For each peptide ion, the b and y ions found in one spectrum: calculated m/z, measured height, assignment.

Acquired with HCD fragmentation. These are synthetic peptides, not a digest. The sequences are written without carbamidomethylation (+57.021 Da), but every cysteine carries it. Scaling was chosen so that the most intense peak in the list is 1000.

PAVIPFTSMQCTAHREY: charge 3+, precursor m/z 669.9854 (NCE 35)
169.097 : 1000 b2+
182.081 : 12 y1+
268.166 : 867 b3+
381.250 : 90 b4+
467.225 : 138 y3+
478.302 : 22 b5+
532.733 : 14 y8++
598.253 : 16 y9++
604.284 : 150 y4+
641.769 : 42 y10++
675.321 : 129 y5+
692.293 : 87 y11++
765.827 : 41 y12++
776.369 : 122 y6+
813.451 : 17 b8+
814.353 : 165 y13++
870.895 : 13 y14++
936.399 : 221 y7+
1064.458 : 177 y8+
1195.498 : 102 y9+
1282.530 : 158 y10+
1383.578 : 170 y11+
1530.646 : 71 y12+
1627.699 : 44 y13+

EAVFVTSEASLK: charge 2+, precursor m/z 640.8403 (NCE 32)
147.113 : 209 y1+
201.087 : 621 b2+
260.197 : 89 y2+
300.155 : 303 b3+
347.229 : 103 y3+
418.266 : 127 y4+
447.224 : 87 b4+
547.309 : 70 y5+
634.341 : 228 y6+
647.340 : 34 b6+
735.388 : 1000 y7+
834.457 : 679 y8+
981.525 : 666 y9+
1080.594 : 120 y10+

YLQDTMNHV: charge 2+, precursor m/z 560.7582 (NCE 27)
255.145 : 107 y2+
277.155 : 440 b2+
369.188 : 92 y3+
405.213 : 90 b3+
422.685 : 214 y7++
479.227 : 153 y8++
500.229 : 82 y4+
502.219 : 34 b8++
601.276 : 186 y5+
716.303 : 624 y6+
844.362 : 1000 y7+
957.446 : 130 y8+

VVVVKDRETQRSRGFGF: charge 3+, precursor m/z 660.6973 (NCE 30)
166.086 : 199 y1+
199.144 : 387 b2+
298.213 : 225 b3+
528.273 : 385 y9++
577.830 : 123 b10++
640.403 : 309 b6+
655.881 : 73 b11++
670.845 : 1000 y11++
841.940 : 59 y14++
891.474 : 197 y15++
925.547 : 151 b8+

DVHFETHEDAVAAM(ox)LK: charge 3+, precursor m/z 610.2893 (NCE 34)
147.113 : 1000 y1+
215.103 : 94 b2+
260.197 : 427 y2+
352.162 : 526 b3+
407.232 : 113 y3+
433.693 : 137 b7++
478.269 : 159 y4+
498.215 : 199 b8++
499.230 : 94 b4+
549.307 : 311 y5+
550.774 : 94 y10++
555.728 : 394 b9++
591.247 : 398 b10++
601.298 : 119 y11++
628.273 : 105 b5+
640.781 : 147 b11++
648.375 : 122 y6+
676.299 : 193 b12++
711.818 : 31 b13++
719.412 : 123 y7+
729.320 : 116 b6+
739.353 : 144 y13++
807.883 : 56 y14++
834.439 : 147 y8+
963.482 : 75 y9+